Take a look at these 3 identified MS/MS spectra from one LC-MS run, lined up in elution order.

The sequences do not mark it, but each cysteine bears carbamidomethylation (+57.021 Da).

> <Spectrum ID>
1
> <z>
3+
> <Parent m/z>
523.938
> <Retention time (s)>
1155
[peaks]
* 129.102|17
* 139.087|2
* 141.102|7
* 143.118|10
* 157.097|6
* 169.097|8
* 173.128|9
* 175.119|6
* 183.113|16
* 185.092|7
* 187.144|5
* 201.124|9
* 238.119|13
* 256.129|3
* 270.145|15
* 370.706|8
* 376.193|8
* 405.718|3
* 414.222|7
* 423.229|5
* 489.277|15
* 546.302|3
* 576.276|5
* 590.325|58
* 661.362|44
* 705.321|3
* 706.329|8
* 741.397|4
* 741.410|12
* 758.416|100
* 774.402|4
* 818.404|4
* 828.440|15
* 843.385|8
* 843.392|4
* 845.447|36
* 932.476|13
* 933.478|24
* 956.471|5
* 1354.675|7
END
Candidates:
* SKGPMIIHCSAGVGR, 90%
Bond coverage: 6 of 14 | Species: Homo sapiens
Annotated peaks:
m/z 175.119: y1
m/z 546.302: y6
m/z 706.329: y7
m/z 843.392: y8
m/z 956.471: y9
m/z 1354.675: y13
m/z 256.129: b3-NH3
Likely co-fragmented peptide: LSSPATLNSR, charge 2, m/z 523.29; its peaks: b2 201.124, y3 376.193, y4 489.277, y5 590.325, y6 661.362, y7 758.416, y8 845.447, y9 932.476

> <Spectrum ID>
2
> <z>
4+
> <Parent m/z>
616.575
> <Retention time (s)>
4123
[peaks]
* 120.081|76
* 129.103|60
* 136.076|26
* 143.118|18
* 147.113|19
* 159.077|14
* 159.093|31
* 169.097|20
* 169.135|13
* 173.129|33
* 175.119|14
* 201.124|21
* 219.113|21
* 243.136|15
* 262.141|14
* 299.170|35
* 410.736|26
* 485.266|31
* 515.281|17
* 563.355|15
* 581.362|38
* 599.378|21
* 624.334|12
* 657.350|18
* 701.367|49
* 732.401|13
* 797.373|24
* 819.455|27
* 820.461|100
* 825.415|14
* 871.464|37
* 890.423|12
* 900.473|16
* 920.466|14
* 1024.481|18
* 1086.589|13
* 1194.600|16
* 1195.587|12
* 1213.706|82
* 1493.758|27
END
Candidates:
* KGTDLWLGVDALGLNIYEKDDK, 90%
Bond coverage: 10 of 21 | Species: Homo sapiens
Annotated peaks:
m/z 147.113: y1
m/z 262.141: y2
m/z 797.373: y6
m/z 1024.481: y8
m/z 1194.600: y10
m/z 1493.758: y13
m/z 825.415: y15++
m/z 515.281: b5
m/z 701.367: b6
m/z 871.464: b8
m/z 129.103: y1-H2O
m/z 169.097: b2-NH3
m/z 136.076: immonium Y
m/z 159.093: immonium W

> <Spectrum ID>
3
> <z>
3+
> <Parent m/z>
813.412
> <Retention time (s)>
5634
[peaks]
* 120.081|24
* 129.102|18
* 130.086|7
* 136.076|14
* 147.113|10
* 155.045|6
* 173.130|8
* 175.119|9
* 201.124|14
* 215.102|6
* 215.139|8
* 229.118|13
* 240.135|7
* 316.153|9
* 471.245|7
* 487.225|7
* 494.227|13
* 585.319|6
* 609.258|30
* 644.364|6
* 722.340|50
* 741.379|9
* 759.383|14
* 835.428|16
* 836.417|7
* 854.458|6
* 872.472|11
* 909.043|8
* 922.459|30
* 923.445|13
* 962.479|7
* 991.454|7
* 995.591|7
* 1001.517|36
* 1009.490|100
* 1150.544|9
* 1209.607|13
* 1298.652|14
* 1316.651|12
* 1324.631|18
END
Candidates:
* EKVSSIDLEIDSLSSLLDDMTK, 99%
Bond coverage: 14 of 21 | Species: Homo sapiens
Annotated peaks:
m/z 147.113: y1
m/z 494.227: y4
m/z 609.258: y5
m/z 722.340: y6
m/z 835.428: y7
m/z 922.459: y8
m/z 1009.490: y9
m/z 1209.607: y11
m/z 1324.631: y12
m/z 644.364: b6
m/z 759.383: b7
m/z 872.472: b8
m/z 1001.517: b9
m/z 1316.651: b12
m/z 129.102: y1-H2O
m/z 130.086: y1-NH3
m/z 240.135: b2-H2O
m/z 741.379: b7-H2O
m/z 854.458: b8-H2O
m/z 1298.652: b12-H2O
m/z 173.130: int. SI-CO
m/z 201.124: int. SI
m/z 229.118: int. ID
m/z 316.153: int. SID
m/z 471.245: int. IDLE

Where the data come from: The analysed material came from Homo sapiens. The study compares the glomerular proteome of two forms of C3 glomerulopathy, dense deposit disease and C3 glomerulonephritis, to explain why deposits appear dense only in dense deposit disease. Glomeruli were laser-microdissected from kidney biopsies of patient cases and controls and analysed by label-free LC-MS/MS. The digest was prepared with trypsin.